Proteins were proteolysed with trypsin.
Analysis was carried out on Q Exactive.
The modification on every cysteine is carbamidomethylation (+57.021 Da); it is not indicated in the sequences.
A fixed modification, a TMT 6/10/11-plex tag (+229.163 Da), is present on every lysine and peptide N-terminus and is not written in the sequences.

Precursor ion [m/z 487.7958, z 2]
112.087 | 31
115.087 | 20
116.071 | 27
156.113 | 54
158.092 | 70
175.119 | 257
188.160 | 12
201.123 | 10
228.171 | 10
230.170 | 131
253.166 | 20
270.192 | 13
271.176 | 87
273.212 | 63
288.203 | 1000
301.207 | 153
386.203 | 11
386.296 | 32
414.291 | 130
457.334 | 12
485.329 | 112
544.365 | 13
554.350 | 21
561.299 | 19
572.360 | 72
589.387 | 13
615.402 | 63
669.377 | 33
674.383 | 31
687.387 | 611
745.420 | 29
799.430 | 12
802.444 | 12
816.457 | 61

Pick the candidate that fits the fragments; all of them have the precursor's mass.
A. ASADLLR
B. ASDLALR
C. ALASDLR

C, ALASDLR.

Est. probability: 0.99
Ion assignments: y(2) (288.203) | b(5) (687.387) | y(1) (175.119) | b(1) (301.207) | tag ion (230.170) | b(2) (414.291) | b(3) (485.329) | y(2)-NH3 (271.176) | b(4) (572.360) | y(1)-NH3 (158.092) | a(1) (273.212) | b(5)-H2O (669.377) | a(2) (386.296) | immonium R-NH3 (112.087) | y(6) (674.383) | b(4)-H2O (554.350) | y(5) (561.299) | a(4) (544.365) | y(2)-H2O (270.192) | a(3) (457.334) | y(3)-NH3 (386.203)